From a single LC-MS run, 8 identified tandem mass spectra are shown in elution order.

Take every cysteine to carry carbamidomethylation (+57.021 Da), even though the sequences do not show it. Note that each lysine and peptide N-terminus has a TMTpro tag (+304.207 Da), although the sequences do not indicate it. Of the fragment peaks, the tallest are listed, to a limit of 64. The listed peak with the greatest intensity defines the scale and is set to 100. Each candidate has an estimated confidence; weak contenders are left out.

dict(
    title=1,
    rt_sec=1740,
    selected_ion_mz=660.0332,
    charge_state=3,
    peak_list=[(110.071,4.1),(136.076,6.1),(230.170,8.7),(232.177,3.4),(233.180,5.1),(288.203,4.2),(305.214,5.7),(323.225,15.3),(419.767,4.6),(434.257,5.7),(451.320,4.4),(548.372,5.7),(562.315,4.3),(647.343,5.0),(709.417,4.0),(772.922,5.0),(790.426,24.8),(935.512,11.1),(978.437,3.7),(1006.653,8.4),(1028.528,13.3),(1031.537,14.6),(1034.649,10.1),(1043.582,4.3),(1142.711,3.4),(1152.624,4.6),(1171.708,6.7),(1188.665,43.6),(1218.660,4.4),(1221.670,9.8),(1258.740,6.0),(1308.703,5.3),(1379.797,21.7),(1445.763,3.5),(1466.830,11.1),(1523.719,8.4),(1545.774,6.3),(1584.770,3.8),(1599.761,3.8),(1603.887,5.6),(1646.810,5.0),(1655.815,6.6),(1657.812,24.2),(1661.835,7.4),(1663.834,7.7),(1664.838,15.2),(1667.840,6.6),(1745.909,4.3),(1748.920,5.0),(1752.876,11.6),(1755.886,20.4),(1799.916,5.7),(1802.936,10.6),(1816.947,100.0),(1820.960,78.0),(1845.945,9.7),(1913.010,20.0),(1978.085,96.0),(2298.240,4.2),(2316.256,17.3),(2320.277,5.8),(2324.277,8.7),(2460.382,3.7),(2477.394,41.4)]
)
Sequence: EAGVEPRPESGNK - fairly high
Formula: C72[13C]14H142N20[15N]4O28
Calculated mass: 1977.0776 Da
Intensity explained: 25%
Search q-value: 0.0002
Precursor neutral mass: 1977.078 Da
Residues whose order the peaks leave open: A2-G3, V4-E5, P6-R7, P8-E9, S10-N12
Marked peaks:
m/z 305.214: intact tag
m/z 434.257: b1
m/z 451.320: y1
m/z 562.315: b3
m/z 709.417: y4
m/z 772.922: y12++
m/z 790.426: b5
m/z 935.512: y6
m/z 1043.582: b7
m/z 1188.665: y8
m/z 1978.085: precursor

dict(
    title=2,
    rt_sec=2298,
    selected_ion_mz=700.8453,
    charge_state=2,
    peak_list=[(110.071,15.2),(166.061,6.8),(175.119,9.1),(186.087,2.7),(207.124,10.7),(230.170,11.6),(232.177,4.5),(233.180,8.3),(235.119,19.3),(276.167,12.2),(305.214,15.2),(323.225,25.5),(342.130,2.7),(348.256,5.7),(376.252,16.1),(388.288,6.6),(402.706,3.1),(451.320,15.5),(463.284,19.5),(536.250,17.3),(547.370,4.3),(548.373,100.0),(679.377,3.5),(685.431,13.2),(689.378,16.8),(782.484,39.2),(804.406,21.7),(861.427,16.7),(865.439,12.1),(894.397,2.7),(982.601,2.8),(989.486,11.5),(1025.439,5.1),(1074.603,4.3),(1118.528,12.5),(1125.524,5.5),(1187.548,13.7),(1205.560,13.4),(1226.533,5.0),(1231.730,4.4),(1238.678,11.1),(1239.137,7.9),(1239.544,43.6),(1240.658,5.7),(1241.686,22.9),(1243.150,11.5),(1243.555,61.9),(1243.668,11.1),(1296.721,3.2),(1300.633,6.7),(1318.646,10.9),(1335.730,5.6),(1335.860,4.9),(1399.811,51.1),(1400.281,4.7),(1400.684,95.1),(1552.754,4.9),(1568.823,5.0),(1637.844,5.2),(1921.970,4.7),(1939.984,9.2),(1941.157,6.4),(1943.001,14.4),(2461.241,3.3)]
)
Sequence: AMTAADMETR - fairly high
Formula: C50[13C]7H98N14[15N]2O20S2
Calculated mass: 1399.6760 Da
Intensity explained: 21%
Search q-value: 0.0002
Precursor neutral mass: 1399.676 Da
Residues whose order the peaks leave open: T3-A4, A5-D6, M7-E8
Marked peaks:
m/z 175.119: y1
m/z 276.167: y2
m/z 305.214: intact tag
m/z 348.256: a1
m/z 376.252: b1
m/z 536.250: y4
m/z 679.377: b4
m/z 865.439: b6
m/z 894.397: y8
m/z 1025.439: y9
m/z 1125.524: b8
m/z 1400.684: precursor

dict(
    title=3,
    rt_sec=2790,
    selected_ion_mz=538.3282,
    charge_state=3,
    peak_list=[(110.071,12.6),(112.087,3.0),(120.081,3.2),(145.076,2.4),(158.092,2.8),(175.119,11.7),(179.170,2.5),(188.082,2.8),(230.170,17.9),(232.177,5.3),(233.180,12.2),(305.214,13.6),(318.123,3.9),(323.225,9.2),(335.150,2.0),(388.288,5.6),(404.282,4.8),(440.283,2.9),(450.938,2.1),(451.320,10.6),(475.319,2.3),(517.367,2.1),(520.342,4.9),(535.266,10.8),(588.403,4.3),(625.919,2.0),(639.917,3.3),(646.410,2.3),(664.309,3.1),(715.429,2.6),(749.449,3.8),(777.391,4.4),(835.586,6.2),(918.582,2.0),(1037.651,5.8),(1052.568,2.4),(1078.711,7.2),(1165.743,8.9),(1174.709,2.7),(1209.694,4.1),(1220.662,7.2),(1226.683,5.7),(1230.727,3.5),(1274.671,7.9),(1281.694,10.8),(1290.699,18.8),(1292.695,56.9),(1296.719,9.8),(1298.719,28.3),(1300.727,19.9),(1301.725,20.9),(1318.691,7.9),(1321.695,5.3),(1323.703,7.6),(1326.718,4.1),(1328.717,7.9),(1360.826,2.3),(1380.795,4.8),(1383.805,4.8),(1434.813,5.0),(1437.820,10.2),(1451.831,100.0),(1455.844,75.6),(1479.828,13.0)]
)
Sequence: VKLESLCR - fairly high
Formula: C58[13C]14H127N15[15N]4O19S
Calculated mass: 1611.9627 Da
Intensity explained: 13%
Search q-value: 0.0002
Precursor neutral mass: 1611.963 Da
Residues whose order the peaks leave open: none
Marked peaks:
m/z 112.087: immonium R-NH3
m/z 158.092: y1-NH3
m/z 175.119: y1
m/z 305.214: intact tag
m/z 318.123: y2-NH3
m/z 335.150: y2
m/z 404.282: b1
m/z 535.266: y4
m/z 639.917: b6++
m/z 664.309: y5
m/z 777.391: y6
m/z 1078.711: b4
m/z 1165.743: b5
m/z 1209.694: y7

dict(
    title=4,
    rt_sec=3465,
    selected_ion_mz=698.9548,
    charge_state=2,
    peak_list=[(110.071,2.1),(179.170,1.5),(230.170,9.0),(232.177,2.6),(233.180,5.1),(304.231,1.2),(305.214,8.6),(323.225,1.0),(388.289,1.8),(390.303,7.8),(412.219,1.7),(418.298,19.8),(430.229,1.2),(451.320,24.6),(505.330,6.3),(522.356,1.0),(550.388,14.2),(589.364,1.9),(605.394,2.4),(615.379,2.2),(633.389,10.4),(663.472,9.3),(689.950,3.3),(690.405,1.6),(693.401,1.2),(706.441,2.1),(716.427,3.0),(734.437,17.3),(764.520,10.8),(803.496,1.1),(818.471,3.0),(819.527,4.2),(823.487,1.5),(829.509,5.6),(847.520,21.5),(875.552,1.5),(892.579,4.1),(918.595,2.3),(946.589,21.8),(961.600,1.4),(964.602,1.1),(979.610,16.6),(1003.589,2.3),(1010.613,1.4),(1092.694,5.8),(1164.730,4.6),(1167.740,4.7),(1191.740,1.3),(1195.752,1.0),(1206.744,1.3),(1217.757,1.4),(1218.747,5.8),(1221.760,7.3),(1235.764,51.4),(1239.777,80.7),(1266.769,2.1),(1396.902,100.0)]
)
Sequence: LSQTLVK - high
Formula: C51[13C]14H115N11[15N]4O17
Calculated mass: 1395.8946 Da
Intensity explained: 61%
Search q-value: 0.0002
Precursor neutral mass: 1395.895 Da
Residues whose order the peaks leave open: none
Marked peaks:
m/z 305.214: intact tag
m/z 390.303: a1
m/z 418.298: b1
m/z 430.229: int. SQTL
m/z 451.320: y1
m/z 505.330: b2
m/z 550.388: y2
m/z 605.394: a3
m/z 615.379: b3-H2O
m/z 633.389: b3
m/z 663.472: y3
m/z 689.950: precursor-H2O++
m/z 706.441: a4
m/z 716.427: b4-H2O
m/z 734.437: b4
m/z 764.520: y4
m/z 819.527: a5
m/z 829.509: b5-H2O
m/z 847.520: b5
m/z 875.552: y5-NH3
m/z 892.579: y5
m/z 918.595: a6
m/z 946.589: b6
m/z 961.600: y6-H2O
m/z 979.610: y6
m/z 1396.902: precursor

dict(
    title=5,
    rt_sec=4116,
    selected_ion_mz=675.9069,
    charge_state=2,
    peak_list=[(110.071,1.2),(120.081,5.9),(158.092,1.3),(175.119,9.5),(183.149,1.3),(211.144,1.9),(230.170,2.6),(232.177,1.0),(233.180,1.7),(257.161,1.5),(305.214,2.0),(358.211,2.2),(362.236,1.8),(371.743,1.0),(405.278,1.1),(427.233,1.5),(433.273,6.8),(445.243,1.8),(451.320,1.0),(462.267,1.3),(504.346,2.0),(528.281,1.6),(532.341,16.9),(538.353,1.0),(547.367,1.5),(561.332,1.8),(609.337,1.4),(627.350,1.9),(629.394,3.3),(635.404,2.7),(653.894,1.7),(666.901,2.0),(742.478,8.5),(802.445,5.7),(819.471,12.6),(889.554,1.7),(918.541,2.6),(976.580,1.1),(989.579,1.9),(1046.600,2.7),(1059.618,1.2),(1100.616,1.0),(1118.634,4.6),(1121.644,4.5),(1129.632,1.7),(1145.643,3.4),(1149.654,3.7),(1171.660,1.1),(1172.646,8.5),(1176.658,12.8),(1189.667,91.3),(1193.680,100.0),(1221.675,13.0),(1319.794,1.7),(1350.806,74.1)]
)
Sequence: GAVPLFSTVR - high
Formula: C56[13C]7H104N14[15N]2O16
Calculated mass: 1349.7992 Da
Intensity explained: 38%
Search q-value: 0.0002
Precursor neutral mass: 1349.799 Da
Residues whose order the peaks leave open: T8-V9
Marked peaks:
m/z 120.081: immonium F
m/z 158.092: y1-NH3
m/z 175.119: y1
m/z 257.161: y2-NH3
m/z 305.214: intact tag
m/z 358.211: y3-NH3
m/z 362.236: b1
m/z 405.278: a2
m/z 433.273: b2
m/z 445.243: y4-NH3
m/z 462.267: y4
m/z 504.346: a3
m/z 532.341: b3
m/z 609.337: y5
m/z 629.394: b4
m/z 666.901: precursor-H2O++
m/z 742.478: b5
m/z 802.445: y7-NH3
m/z 819.471: y7
m/z 889.554: b6
m/z 918.541: y8
m/z 976.580: b7
m/z 989.579: y9
m/z 1059.618: b8-H2O
m/z 1350.806: precursor

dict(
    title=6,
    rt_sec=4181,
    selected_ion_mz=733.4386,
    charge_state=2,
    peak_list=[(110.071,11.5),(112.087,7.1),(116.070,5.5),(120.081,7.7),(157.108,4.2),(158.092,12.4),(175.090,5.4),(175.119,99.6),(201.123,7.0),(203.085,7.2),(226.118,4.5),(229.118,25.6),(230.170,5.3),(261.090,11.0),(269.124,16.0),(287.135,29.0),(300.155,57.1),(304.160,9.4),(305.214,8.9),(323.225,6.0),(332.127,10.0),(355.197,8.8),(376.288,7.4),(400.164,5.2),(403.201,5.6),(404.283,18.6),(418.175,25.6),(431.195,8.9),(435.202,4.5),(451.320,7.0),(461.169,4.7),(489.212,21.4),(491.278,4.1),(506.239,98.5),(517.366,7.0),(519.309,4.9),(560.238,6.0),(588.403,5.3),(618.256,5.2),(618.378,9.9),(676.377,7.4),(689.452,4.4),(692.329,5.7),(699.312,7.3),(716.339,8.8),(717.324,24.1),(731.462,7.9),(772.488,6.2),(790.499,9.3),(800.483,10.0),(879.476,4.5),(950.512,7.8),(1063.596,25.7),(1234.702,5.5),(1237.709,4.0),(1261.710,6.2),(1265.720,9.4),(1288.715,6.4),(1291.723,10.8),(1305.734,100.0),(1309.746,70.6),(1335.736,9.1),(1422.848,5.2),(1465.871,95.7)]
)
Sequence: VLATTPSAVFR - high
Formula: C61[13C]7H113N15[15N]2O18
Calculated mass: 1464.8625 Da
Intensity explained: 28%
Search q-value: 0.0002
Precursor neutral mass: 1464.863 Da
Residues whose order the peaks leave open: P6-F10
Marked peaks:
m/z 112.087: immonium R-NH3
m/z 120.081: immonium F
m/z 157.108: y1-H2O
m/z 158.092: y1-NH3
m/z 175.119: y1
m/z 305.214: intact tag
m/z 376.288: a1
m/z 404.283: b1
m/z 517.366: b2
m/z 588.403: b3
m/z 676.377: y6
m/z 689.452: b4
m/z 772.488: b5-H2O
m/z 790.499: b5
m/z 1465.871: precursor

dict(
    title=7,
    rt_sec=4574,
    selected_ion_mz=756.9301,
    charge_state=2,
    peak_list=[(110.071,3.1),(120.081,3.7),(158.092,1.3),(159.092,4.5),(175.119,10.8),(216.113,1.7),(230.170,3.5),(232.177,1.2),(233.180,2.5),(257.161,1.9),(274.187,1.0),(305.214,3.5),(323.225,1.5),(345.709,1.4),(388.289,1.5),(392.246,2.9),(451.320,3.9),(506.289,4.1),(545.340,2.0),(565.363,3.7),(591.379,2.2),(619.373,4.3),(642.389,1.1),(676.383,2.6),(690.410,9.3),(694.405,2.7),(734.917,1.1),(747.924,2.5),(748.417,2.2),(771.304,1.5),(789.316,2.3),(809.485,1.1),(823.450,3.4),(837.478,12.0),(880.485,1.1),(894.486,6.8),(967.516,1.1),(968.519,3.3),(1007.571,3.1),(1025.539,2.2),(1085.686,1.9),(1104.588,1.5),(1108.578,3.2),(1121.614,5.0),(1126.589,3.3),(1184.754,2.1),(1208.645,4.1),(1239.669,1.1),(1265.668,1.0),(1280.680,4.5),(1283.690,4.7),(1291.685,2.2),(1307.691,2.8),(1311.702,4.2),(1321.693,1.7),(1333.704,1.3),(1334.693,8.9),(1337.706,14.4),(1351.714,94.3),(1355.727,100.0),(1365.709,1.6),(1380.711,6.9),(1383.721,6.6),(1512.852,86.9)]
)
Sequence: SNIAFMGTLVR - high
Formula: C61[13C]7H114N16[15N]2O18S
Calculated mass: 1511.8455 Da
Intensity explained: 38%
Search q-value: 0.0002
Precursor neutral mass: 1511.846 Da
Residues whose order the peaks leave open: none
Marked peaks:
m/z 120.081: immonium F
m/z 158.092: y1-NH3
m/z 175.119: y1
m/z 257.161: y2-NH3
m/z 274.187: y2
m/z 305.214: intact tag
m/z 392.246: b1
m/z 506.289: b2
m/z 545.340: y5
m/z 591.379: a3
m/z 619.373: b3
m/z 676.383: y6
m/z 690.410: b4
m/z 747.924: precursor-H2O++
m/z 748.417: precursor-NH3++
m/z 809.485: a5
m/z 823.450: y7
m/z 837.478: b5
m/z 894.486: y8
m/z 968.519: b6
m/z 1007.571: y9
m/z 1025.539: b7
m/z 1104.588: y10-NH3
m/z 1108.578: b8-H2O
m/z 1121.614: y10
m/z 1126.589: b8
m/z 1239.669: b9
m/z 1512.852: precursor

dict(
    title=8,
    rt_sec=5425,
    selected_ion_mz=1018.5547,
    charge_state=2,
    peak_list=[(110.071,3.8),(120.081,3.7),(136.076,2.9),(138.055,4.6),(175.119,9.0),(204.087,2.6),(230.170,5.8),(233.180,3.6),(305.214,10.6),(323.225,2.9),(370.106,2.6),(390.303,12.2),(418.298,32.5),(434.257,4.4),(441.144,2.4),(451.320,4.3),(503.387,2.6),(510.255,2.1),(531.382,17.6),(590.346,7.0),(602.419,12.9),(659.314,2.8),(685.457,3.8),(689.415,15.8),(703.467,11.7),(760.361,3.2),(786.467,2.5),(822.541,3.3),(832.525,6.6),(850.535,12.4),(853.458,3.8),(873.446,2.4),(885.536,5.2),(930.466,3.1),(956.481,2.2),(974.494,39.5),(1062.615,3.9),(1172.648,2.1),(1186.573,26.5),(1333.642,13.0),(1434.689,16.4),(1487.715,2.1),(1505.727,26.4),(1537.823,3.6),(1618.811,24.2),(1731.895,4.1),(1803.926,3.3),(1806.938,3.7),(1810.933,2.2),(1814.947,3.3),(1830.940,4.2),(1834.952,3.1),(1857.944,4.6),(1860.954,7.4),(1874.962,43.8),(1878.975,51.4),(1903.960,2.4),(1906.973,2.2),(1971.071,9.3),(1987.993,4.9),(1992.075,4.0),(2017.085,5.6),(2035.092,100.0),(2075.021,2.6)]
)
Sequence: LIATFPDTLTYSAYR - high
Formula: C89[13C]7H147N19[15N]2O27
Calculated mass: 2035.0951 Da
Intensity explained: 47%
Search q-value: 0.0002
Precursor neutral mass: 2035.095 Da
Residues whose order the peaks leave open: P6-D7, Y11-Y14
Marked peaks:
m/z 120.081: immonium F
m/z 136.076: immonium Y
m/z 175.119: y1
m/z 305.214: intact tag
m/z 390.303: a1
m/z 418.298: b1
m/z 503.387: a2
m/z 531.382: b2
m/z 602.419: b3
m/z 659.314: y5
m/z 685.457: b4-H2O
m/z 703.467: b4
m/z 760.361: y6
m/z 822.541: a5
m/z 832.525: b5-H2O
m/z 850.535: b5
m/z 873.446: y7
m/z 956.481: y8-H2O
m/z 974.494: y8
m/z 1062.615: b7
m/z 1186.573: y10
m/z 1333.642: y11
m/z 1434.689: y12
m/z 1487.715: y13-H2O
m/z 1505.727: y13
m/z 1618.811: y14

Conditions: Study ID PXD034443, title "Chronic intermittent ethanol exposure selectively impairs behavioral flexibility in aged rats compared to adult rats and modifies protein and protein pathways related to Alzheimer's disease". Species sampled: Rattus norvegicus. Conditions of this sample: material: hippocampus; time: aged (70 weeks old at start); tmt mix: ethanol gavage and water gavage rats; fraction: 16. Protein digestion was performed with trypsin. Note that the instrument was Q Exactive HF.